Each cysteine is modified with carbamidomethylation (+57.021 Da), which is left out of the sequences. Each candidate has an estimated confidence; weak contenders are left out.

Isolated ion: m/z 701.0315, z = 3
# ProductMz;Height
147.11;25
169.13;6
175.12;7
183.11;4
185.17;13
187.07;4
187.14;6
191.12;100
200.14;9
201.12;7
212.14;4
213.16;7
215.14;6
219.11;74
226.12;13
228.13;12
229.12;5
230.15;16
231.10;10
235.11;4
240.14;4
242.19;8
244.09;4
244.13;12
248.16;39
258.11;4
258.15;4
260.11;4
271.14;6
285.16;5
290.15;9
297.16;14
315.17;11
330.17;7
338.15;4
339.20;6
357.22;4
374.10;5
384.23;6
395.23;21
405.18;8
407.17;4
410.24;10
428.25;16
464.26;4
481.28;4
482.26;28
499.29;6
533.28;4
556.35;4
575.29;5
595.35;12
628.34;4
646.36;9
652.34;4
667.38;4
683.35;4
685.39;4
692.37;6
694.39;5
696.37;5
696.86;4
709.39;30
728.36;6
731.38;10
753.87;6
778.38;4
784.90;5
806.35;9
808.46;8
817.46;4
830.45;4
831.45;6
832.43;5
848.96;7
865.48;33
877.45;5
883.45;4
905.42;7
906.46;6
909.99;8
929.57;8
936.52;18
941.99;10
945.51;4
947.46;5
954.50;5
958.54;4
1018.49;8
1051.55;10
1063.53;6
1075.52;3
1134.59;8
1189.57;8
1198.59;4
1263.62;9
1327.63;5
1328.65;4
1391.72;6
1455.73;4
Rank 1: FAADKLKEM[Oxidation]DAGVNLSFTK
ID confidence: very strong, 99%
Lower-ranked matches: n/a
Modifications: oxidation on M9
Molecular formula: C93H149N23O30S
Calculated monoisotopic mass: 2100.0561 Da
Precursor error: +7.9 ppm
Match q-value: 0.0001
Species: Kuenenia stuttgartiensis
Residues the ladder does not order: F1-A2
Explained peaks: 147.11 -> y1+, 183.11 -> internal LS-H2O, 187.07 -> internal AD, 191.12 -> a2+, 200.14 -> internal NL-CO, 201.12 -> internal LS, 219.11 -> b2+, 228.13 -> internal NL, 230.15 -> y2-H2O+, 235.11 -> internal SF, 240.14 -> internal KE-H2O, 242.19 -> internal KL, 244.09 -> internal DAG, 244.13 -> internal DK, 248.16 -> y2+, 258.11 -> internal AAD, 258.15 -> internal KE, 271.14 -> internal GVN, 290.15 -> b3+, 315.17 -> b6-NH3++, 357.22 -> internal DKL, 384.23 -> internal GVNL, 395.23 -> y3+, 405.18 -> b4+, 428.25 -> internal ADKL, 464.26 -> y4-H2O+, 482.26 -> y4+, 533.28 -> b5+, 595.35 -> y5+, 628.34 -> b6-H2O+, 646.36 -> b6+, 692.37 -> y6-NH3+, 696.37 -> y13-CH4SO++, 696.86 -> b13++, 709.39 -> y6+, 728.36 -> y13++, 753.87 -> b14++, 784.90 -> y14++, 808.46 -> y7+, 848.96 -> y15++, 865.48 -> y8+, 906.46 -> y16++, 909.99 -> y17-CH4SO++, 936.52 -> y9+, 941.99 -> y17++, 1051.55 -> y10+, 1134.59 -> y11-CH4SO+, 1198.59 -> y11+, 1263.62 -> y12-CH4SO+, 1327.63 -> y12+, 1391.72 -> y13-CH4SO+, 1455.73 -> y13+
Likely interfering peptide: TEVLKVPDLMQK (2+), giving 231.10 -> b2+, 330.17 -> b3+, 731.38 -> y6+, 830.45 -> y7+, 958.54 -> y8+

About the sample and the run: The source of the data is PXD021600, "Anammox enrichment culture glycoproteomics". The study covers Candidatus Kuenenia stuttgartensis and Candidatus Brocadia sapporoensis. Conditions of this sample: material: enrichment culture biomass. Proteolysis was carried out with trypsin. The fragmentation method was HCD, and the measurements were made on Q Exactive.